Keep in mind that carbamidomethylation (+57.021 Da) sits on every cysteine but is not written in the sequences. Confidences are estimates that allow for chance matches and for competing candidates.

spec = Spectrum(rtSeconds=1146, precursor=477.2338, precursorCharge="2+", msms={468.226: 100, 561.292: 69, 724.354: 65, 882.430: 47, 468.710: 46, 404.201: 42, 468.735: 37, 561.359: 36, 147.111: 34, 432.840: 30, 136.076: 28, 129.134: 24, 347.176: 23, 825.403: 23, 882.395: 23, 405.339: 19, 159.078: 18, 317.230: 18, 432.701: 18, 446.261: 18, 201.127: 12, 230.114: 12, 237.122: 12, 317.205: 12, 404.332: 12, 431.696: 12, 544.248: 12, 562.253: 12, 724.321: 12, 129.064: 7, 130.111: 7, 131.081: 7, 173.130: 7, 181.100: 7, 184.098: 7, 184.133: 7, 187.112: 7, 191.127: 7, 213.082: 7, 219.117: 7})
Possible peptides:
* AGTYDEGLK (0.99)
Molecular formula: C41H64N10O16 | Calculated mass: 952.4502 Da | Error: +3.0 ppm | Backbone bonds with an ion: 6 of 8 | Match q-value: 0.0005
Peak identities:
b2 129.064
internal GT-CO 131.081
immonium Y 136.076
y1 147.111
internal GT 159.078
b3 230.114
y7-H2O++ 404.201
y8-H2O++ 432.701
y4 446.261
precursor-H2O++ 468.226
precursor-NH3++ 468.710
precursor-H2O++ isotope 468.735
y5 561.292
y6 724.354
y7 825.403
y8 882.430

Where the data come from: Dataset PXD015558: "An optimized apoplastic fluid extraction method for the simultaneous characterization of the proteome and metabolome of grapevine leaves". The specimen is from Vitis vinifera. The study optimises a vacuum-infiltration-centrifugation method to extract apoplastic fluid from grapevine leaves for simultaneous proteome and metabolome profiling. Two cultivars, Trincadeira and Regent, were sampled from clonal plants. Proteins were fractionated by 1D gel and digested in-gel. Sample conditions: material: leaf apoplastic fluid; extract: apoplastic proteins, methanol/ammonium acetate precipitated, in-gel trypsin digest. Proteins were proteolysed with trypsin. For these measurements the instrument was TripleTOF 6600.